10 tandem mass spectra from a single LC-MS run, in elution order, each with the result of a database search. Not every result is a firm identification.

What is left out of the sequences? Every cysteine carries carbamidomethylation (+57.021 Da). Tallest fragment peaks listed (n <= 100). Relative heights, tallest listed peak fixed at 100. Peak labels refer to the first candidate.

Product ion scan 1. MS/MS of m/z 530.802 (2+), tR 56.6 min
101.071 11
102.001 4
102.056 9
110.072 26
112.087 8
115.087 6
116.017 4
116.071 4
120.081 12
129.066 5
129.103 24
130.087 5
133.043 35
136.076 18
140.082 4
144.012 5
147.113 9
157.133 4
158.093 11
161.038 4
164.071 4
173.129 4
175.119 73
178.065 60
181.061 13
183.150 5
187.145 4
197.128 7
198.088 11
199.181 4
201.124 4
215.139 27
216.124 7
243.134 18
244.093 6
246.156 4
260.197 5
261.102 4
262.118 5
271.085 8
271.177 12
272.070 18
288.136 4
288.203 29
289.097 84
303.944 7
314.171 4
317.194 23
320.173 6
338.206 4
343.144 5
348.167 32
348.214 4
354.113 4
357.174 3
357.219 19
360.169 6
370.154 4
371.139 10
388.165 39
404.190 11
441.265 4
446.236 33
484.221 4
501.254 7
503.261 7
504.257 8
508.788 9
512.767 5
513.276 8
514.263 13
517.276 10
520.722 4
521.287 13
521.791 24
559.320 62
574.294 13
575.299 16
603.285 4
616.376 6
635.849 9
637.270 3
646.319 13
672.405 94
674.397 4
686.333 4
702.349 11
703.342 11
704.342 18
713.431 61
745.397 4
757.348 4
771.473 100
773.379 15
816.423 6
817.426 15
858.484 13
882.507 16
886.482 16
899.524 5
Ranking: no reliable match
Observed mass: 1059.589 Da

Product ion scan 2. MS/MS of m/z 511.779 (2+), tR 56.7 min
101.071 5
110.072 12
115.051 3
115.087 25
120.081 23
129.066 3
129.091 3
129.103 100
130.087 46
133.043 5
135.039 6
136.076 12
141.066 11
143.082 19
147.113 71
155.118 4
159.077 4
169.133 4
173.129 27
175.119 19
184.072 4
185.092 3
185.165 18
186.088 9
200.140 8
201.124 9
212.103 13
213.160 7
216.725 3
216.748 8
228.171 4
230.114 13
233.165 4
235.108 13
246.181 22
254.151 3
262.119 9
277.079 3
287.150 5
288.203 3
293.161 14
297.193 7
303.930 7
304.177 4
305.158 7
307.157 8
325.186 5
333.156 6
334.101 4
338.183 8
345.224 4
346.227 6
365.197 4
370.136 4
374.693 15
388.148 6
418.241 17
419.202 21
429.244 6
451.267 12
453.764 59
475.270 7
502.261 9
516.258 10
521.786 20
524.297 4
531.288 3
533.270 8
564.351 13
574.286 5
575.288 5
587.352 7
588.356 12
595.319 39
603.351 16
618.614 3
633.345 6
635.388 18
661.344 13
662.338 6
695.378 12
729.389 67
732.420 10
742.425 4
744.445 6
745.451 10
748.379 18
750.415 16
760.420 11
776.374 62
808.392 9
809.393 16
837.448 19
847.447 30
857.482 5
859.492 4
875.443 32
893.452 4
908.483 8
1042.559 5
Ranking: none found
Observed mass: 1021.543 Da
Part of the spectrum fits: DFRPPYVK, charge 2, m/z 511.28; its peaks: y1 147.113, y2 246.181, b3 419.202, b4 516.258, y5 603.351, b6 776.374, b7 875.443

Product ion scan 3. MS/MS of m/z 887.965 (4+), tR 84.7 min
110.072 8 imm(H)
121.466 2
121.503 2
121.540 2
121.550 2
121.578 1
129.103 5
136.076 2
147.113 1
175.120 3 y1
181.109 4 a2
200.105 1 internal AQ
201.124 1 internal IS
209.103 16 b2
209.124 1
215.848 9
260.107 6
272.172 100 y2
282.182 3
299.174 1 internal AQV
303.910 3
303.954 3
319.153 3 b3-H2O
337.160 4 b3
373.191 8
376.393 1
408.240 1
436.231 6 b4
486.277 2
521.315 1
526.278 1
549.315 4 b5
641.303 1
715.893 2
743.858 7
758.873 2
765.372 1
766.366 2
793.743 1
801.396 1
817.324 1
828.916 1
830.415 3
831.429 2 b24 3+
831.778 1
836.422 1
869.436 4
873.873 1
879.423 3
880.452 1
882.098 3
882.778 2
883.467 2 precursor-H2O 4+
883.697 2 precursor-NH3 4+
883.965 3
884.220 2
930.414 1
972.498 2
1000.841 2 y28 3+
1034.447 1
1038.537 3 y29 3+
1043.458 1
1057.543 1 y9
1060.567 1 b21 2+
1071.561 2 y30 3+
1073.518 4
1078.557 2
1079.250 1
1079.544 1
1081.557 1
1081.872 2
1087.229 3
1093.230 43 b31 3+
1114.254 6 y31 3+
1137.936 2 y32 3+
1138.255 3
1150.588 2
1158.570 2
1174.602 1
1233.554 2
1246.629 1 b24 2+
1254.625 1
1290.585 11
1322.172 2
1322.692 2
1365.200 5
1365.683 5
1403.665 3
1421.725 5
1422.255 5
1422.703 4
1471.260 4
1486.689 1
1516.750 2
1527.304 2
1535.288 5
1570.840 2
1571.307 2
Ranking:
1. HAQVISSSGIVSLGIGDRNIDRTDLQTITNDPR | strong
Share of listed intensity explained: 54%; Observed mass: 3547.831 Da

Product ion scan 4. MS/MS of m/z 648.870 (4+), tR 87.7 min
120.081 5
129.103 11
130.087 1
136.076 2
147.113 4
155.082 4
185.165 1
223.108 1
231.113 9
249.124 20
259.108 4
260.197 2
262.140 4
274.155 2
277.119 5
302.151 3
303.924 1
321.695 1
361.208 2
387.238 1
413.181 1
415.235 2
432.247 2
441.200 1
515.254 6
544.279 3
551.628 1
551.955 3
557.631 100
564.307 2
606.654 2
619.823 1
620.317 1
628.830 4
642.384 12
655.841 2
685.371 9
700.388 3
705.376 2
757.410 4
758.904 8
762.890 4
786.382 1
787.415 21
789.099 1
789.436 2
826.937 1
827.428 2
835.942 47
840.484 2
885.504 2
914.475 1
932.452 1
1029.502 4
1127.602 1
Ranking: unknown
Observed mass: 2591.451 Da
Part of the spectrum fits: EFPGFLENQKDPLAVDK, charge 3, m/z 649.67; its peaks: y1 147.113, y2 262.140, b2 277.119, y3 361.208, y4 432.247, y6 642.384, y7 757.410, y8 885.504, y10 1127.602

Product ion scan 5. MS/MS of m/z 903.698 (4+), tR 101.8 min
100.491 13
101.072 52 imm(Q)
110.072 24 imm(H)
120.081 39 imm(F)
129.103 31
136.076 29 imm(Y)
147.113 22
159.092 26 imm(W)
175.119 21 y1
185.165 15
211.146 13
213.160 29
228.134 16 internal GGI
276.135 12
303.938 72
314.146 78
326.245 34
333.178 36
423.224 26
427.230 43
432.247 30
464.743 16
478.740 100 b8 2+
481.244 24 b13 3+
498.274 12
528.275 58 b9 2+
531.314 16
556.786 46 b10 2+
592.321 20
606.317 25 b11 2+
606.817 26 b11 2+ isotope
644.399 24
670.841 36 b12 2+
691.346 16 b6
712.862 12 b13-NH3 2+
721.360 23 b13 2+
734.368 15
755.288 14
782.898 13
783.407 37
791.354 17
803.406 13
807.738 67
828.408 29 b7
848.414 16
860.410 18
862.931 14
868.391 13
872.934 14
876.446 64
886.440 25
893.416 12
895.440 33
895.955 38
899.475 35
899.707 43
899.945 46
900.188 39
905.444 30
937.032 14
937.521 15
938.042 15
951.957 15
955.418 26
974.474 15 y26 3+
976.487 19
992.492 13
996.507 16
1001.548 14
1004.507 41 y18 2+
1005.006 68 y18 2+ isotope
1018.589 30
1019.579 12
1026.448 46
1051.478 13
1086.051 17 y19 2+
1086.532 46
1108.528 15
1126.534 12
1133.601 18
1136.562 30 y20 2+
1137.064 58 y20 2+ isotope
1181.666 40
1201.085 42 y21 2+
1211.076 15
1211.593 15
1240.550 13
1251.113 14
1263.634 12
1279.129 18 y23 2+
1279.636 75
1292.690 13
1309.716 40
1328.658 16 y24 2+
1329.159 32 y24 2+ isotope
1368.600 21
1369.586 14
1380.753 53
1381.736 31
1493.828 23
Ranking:
1. RSQVGYHQVGVETYGGGIWSTWFDRDLTLAGR | strong
Share of listed intensity explained: 33%; Observed mass: 3610.763 Da

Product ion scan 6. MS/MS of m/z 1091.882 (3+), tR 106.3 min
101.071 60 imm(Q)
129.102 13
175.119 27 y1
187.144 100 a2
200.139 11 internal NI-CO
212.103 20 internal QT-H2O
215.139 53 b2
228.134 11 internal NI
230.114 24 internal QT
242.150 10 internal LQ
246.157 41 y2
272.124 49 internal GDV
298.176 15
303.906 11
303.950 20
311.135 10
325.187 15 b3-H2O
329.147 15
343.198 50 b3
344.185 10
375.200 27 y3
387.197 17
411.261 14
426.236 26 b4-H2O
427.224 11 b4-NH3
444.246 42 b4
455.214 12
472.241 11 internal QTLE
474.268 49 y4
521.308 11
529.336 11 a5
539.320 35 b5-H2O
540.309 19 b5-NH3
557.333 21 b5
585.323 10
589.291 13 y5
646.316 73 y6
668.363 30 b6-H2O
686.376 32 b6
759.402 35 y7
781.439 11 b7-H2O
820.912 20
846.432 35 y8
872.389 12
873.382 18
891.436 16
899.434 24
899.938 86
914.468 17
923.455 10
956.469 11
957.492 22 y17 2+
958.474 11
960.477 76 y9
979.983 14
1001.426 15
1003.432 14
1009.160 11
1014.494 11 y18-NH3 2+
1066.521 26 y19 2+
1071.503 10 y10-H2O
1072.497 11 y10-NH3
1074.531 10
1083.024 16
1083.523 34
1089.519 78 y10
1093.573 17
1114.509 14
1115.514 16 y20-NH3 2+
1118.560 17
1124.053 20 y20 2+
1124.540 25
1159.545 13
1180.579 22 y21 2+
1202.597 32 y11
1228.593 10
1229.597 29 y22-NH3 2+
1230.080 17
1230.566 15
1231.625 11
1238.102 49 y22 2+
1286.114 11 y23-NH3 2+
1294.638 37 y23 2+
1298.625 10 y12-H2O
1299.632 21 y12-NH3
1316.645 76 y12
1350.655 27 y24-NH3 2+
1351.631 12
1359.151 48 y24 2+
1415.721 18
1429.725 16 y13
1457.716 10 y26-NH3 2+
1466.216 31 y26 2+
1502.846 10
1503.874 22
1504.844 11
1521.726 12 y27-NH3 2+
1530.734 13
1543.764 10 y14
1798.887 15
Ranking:
1. TLQTLEIDLDSMKNQNINLENSLGDVEAR | very strong
Share of listed intensity explained: 69%; Observed mass: 3272.624 Da

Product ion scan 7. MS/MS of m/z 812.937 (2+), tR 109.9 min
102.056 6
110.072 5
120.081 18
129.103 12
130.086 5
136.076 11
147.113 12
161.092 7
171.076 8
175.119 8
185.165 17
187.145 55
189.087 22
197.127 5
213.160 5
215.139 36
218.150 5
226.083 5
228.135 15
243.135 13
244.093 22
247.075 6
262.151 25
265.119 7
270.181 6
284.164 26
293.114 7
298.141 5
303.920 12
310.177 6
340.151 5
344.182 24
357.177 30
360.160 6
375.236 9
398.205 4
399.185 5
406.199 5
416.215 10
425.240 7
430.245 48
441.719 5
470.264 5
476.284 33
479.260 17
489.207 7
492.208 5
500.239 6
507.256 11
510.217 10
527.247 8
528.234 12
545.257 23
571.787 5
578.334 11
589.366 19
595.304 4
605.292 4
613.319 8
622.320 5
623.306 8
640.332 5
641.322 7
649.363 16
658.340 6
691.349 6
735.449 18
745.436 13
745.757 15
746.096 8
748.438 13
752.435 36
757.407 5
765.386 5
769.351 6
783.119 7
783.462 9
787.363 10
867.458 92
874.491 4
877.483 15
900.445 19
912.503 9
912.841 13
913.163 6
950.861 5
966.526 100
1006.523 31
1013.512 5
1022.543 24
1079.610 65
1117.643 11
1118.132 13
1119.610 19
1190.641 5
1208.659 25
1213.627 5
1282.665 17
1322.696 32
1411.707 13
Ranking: no peptide assigned
Observed mass: 1623.859 Da

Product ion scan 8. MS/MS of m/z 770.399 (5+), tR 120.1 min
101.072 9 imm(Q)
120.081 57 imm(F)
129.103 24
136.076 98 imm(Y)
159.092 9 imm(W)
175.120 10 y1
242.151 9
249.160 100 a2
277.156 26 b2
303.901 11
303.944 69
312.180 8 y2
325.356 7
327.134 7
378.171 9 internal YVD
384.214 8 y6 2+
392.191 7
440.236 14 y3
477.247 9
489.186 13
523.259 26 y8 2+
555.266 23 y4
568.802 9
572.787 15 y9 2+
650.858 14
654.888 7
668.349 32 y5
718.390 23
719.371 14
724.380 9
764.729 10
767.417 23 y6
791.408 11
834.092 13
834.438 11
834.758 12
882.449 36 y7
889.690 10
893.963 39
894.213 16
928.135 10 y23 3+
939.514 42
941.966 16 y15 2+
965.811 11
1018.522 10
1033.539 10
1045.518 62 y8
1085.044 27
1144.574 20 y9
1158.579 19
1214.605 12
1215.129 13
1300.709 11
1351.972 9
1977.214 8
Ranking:
1. LYSEFLGKQPWFAGNKVTYVDFLVYDVLDQHR | strong
Share of listed intensity explained: 54%; Observed mass: 3846.959 Da

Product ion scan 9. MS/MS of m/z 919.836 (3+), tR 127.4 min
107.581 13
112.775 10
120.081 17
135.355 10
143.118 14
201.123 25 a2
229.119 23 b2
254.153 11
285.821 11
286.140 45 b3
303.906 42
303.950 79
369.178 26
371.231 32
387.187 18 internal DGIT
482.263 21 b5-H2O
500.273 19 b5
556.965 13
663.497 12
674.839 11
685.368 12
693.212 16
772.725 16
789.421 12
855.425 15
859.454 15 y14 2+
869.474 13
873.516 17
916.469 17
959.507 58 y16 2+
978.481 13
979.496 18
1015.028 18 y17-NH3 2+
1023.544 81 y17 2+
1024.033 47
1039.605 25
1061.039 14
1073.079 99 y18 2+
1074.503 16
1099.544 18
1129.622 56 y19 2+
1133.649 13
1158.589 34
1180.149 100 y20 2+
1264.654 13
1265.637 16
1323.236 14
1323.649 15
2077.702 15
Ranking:
1. IDGITIVQSLAIMEYLEETRPIPR | strong
Share of listed intensity explained: 46%; Observed mass: 2756.486 Da

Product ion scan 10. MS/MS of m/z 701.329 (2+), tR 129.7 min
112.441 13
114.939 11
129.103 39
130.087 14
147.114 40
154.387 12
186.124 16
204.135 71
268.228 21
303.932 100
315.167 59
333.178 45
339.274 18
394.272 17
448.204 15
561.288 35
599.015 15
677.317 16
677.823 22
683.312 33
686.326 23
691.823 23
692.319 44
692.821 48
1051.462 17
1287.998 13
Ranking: unidentified
Observed mass: 1400.643 Da

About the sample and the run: Taxonomy: Mus musculus. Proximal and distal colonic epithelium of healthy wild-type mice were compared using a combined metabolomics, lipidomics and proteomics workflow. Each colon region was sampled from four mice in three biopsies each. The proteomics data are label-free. Sample conditions: genotype: wild type; health: healthy. Proteins were digested with trypsin. Run on Q Exactive HF-X, fragmented with HCD.